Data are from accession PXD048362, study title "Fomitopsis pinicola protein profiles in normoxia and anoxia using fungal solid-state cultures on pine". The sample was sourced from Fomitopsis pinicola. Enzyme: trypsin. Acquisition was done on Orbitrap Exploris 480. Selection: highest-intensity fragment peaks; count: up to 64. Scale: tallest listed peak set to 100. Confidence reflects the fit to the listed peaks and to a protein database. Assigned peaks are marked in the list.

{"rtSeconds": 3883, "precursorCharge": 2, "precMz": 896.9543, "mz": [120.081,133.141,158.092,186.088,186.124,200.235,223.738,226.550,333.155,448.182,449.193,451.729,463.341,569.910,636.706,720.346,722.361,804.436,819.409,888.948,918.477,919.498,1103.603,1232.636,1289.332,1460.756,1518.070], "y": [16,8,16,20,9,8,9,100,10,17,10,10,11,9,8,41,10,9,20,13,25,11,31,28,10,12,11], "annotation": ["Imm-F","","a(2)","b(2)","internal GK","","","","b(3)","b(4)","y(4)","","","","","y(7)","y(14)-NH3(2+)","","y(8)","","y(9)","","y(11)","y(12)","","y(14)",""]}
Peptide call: NAFDLEGKVVGTIGC[+57.0215]GR [0.99]
Elemental formula: C76H125N23O25S | Calculated monoisotopic mass: 1791.8938 Da | Error: +0.2 ppm | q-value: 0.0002 | From protein: Formate dehydrogenase (FOMPIDRAFT_1039841, S8G416) | Location: 156-172 | Measured neutral mass: 1791.894 Da | Order not shown by the fragments: N1-A2, G7-K8, G11-I13, G14-R17